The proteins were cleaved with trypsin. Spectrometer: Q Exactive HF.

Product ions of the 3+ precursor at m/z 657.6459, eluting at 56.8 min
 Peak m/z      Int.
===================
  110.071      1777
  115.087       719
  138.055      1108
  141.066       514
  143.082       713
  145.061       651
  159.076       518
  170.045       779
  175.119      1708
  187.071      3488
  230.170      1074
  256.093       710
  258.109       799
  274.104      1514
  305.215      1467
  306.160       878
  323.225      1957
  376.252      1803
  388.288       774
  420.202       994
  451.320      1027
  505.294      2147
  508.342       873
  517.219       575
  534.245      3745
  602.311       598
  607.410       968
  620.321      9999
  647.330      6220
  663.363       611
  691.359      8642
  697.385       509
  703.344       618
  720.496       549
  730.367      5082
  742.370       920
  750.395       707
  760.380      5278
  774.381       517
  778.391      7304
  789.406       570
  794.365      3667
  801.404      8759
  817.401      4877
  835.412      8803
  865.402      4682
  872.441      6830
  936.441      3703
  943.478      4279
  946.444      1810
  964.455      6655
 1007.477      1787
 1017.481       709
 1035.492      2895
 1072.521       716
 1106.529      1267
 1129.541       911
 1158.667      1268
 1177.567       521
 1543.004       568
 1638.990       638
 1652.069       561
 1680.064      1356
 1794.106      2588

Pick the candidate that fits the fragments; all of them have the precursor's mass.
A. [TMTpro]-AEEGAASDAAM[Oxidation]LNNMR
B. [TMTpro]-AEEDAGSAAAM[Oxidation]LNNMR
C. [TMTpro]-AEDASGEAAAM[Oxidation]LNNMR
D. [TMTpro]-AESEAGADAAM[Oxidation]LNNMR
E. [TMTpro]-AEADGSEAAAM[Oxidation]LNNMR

C - [TMTpro]-AEDASGEAAAM[Oxidation]LNNMR. b and y ion matches: 14 for A, 15 for B, 19 for C, 13 for D and 17 for E.

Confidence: very strong, 99%
Annotated peaks:
115.087 → internal AA-CO
141.066 → internal AS-H2O
143.082 → internal AA
145.061 → internal SG
159.076 → internal AS
175.119 → y1
187.071 → internal DA
256.093 → internal DAS-H2O
258.109 → internal GEA
274.104 → internal DAS
305.215 → intact tag
306.160 → y2
376.252 → b1
420.202 → y3
505.294 → b2
517.219 → y4-NH3
534.245 → y4
602.311 → b3-H2O
620.321 → b3
647.330 → y5
663.363 → a4
691.359 → b4
730.367 → y6-CH4SO
750.395 → a5
760.380 → b5-H2O
778.391 → b5
794.365 → y6
801.404 → y7-CH4SO
817.401 → b6-H2O
835.412 → b6
865.402 → y7
872.441 → y8-CH4SO
936.441 → y8
943.478 → y9-CH4SO
946.444 → b7-H2O
964.455 → b7
1007.477 → y9
1017.481 → b8-H2O
1035.492 → b8
1072.521 → y10-CH4SO
1106.529 → b9
1129.541 → y11-CH4SO
1177.567 → b10